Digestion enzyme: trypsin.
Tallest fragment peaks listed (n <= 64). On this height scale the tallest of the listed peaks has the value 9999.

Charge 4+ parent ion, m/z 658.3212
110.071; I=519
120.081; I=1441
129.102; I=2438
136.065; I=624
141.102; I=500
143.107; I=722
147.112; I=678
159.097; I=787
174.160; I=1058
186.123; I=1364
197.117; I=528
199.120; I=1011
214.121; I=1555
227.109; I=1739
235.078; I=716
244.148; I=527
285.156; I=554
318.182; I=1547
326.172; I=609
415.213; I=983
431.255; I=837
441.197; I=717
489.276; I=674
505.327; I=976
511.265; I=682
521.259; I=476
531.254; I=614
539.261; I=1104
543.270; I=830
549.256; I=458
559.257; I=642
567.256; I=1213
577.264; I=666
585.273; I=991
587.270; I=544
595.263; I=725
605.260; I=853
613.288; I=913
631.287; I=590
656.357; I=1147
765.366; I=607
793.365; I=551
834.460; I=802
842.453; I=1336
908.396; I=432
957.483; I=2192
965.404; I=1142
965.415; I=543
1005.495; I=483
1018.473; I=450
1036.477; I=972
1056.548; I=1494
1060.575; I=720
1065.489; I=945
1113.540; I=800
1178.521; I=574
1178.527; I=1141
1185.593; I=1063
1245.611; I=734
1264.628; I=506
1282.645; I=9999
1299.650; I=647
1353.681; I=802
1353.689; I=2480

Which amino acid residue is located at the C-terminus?
Lysine (K).

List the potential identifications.
1. SM[Oxidation]KPM[Oxidation]SVDGVNVAPEVDSVLQHMK - 99%

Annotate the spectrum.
{"147.112": "y_1 +K", "415.213": "y_3 +HM", "543.270": "y_4 +Q", "656.357": "y_5 +L", "842.453": "y_7 +SV", "957.483": "y_8 +D", "1056.548": "y_9 +V", "1185.593": "y_10 +E", "1282.645": "y_11 +P", "1353.681": "y_12 +A", "235.078": "b_2 +SM[Oxidation]", "793.365": "b_7", "908.396": "b_8 +D", "965.404": "b_9 +G", "1178.521": "b_11 +VN", "129.102": "y_1-H2O", "1264.628": "y_11-H2O", "765.366": "a_7", "285.156": "NVA internal", "326.172": "PEV internal", "441.197": "PEVD internal", "110.071": "H immonium"}

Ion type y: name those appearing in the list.
y1, y3, y4, y5, y7, y8, y9, y10, y11 and y12.